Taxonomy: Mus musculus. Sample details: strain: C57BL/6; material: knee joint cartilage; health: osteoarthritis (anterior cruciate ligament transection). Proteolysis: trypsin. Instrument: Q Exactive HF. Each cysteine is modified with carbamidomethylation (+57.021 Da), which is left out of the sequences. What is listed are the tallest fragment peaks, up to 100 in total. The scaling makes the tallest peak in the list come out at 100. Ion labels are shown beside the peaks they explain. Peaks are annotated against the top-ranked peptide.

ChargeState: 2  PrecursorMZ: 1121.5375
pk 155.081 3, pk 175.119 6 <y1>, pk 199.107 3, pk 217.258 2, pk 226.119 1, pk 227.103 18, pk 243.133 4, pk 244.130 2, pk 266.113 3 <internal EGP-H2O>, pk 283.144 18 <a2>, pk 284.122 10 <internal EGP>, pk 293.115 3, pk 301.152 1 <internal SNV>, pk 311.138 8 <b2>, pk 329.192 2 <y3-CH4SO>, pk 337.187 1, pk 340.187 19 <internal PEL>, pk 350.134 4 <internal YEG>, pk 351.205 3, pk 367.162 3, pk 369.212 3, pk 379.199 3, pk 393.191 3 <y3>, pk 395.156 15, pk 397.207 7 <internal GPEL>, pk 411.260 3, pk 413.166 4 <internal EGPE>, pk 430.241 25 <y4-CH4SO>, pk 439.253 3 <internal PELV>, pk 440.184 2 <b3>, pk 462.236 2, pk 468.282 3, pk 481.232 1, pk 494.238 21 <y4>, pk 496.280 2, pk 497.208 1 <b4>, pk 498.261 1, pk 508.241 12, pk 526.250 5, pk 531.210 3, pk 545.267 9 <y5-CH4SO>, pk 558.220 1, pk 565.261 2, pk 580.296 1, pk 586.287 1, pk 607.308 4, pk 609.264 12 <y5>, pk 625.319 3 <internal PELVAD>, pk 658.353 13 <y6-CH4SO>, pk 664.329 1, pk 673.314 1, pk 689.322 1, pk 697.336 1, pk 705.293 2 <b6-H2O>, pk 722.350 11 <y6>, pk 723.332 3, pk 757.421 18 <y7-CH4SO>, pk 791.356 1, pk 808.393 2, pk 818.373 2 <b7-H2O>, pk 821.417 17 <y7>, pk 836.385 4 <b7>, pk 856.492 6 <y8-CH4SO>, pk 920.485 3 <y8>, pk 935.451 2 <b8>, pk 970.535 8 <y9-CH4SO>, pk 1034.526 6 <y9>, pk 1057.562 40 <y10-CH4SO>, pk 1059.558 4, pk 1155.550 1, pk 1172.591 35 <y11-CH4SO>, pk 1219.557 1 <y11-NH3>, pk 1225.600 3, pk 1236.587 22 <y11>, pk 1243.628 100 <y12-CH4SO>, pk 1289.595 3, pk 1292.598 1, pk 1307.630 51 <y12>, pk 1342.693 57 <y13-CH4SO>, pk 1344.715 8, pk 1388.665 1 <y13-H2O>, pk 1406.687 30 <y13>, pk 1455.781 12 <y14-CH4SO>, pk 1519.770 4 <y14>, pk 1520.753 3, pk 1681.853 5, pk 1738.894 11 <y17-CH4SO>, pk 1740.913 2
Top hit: FYEGPELVADSNVVLDTAM[+15.9949]R - 99%
PTMs: oxidation on M19 | Elemental formula: C98H152N24O34S | Precursor error: -0.8 ppm | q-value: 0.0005 | Protein's organism: Mus musculus | Order not shown by the fragments: F1-Y2, P5-E6, D10-S11, A18-M19